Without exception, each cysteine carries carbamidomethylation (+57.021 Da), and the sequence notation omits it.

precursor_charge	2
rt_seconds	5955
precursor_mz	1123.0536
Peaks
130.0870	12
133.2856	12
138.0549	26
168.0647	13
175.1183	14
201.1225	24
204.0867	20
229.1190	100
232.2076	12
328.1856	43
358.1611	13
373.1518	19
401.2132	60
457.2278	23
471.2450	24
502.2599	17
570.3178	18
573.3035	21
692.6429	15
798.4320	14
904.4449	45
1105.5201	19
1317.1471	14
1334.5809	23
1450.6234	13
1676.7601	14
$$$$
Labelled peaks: 175.12 y1, 201.12 a2, 229.12 b2, 328.19 b3, 358.16 internal EVE, 401.21 y3, 457.23 b4, 471.25 internal EVEI, 502.26 y4, 570.32 b5, 573.30 y5, 798.43 b7, 904.44 y8, 1105.52 y10, 1334.58 y12
Likeliest peptide: VEVEILDLNDNSPSFATPER
Assignment confidence: 0.99
Monoisotopic mass: 2244.0910 Da | Bond coverage: 12 of 19 | Measured neutral mass: 2244.093 Da | Stretches of unproven order: V1-E2, L6-D7, N9-D10, N11-S12, P13-F15, P18-E19

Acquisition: This sample is of Homo sapiens origin. The sample: material: cerebrospinal fluid; method: label-free nanoLC-MS/MS, Q Exactive DDA Top12. MS2 fragmentation method: HCD.